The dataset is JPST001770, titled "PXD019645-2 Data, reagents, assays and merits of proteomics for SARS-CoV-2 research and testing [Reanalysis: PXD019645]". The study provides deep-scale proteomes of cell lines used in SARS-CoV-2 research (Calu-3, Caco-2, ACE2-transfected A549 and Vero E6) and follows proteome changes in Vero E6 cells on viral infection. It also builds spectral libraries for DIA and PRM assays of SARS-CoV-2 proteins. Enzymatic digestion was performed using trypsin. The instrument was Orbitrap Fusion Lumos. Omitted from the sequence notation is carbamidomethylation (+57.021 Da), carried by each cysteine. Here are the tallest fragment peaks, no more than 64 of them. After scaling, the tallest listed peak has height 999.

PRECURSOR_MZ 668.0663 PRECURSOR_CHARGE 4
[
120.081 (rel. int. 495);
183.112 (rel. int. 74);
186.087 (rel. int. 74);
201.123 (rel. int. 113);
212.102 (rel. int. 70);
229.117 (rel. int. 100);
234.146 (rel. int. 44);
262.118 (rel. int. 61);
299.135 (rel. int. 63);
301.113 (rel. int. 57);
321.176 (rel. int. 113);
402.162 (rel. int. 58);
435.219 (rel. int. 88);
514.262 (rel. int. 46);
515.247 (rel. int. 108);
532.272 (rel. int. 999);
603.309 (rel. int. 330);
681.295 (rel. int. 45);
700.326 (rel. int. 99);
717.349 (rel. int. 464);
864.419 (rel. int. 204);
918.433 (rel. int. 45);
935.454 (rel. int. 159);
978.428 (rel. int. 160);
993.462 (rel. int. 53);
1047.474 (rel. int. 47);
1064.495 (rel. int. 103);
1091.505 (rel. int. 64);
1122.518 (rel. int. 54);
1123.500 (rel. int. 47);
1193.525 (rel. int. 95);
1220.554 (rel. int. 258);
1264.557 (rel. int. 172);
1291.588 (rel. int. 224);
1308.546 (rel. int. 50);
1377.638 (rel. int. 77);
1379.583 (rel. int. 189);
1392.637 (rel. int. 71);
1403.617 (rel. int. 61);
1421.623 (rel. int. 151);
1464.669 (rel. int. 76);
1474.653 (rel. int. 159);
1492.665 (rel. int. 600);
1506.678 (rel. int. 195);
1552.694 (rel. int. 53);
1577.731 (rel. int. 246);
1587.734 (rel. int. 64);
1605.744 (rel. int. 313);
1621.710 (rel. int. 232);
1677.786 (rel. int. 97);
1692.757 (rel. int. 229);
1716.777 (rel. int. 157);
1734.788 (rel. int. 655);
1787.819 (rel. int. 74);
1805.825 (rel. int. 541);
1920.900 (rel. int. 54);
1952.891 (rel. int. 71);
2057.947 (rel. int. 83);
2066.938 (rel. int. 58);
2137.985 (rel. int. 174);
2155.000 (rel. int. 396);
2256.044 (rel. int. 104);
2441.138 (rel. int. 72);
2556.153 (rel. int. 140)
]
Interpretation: LDGQTPHEEREEAIEAFNAPNSSK
How sure: 99%
Precursor error: -0.2 ppm
Fragment assignments:
532.272,y5+
1734.788,b15+
1492.665,b13+
1805.825,b16+
120.081,Imm-F
717.349,y7+
2155.000,y19+
603.309,y6+
1605.744,b14+
864.419,y8+
2137.985,b19+
935.454,y9+
1474.653,b13-H2O+
1716.777,b15-H2O+
1421.623,b12+
2556.153,y23+
321.176,y3+
201.123,a2+
515.247,b5+
2256.044,y20+
1064.495,y10+
229.117,b2+
700.326,y7-NH3+
435.219,y4+
2057.947,y18+
1464.669,a13+
186.087,GQ internal
1787.819,b16-H2O+
2441.138,y22+
1952.891,b17+
212.102,PN internal
1587.734,b14-H2O+
299.135,PNS internal
262.118,FN internal
1403.617,b12-H2O+
402.162,DGQT internal
2066.938,b18+
301.113,DGQ internal
1920.900,y17+
1047.474,y10-NH3+
514.262,y5-H2O+
918.433,y9-NH3+
234.146,y2+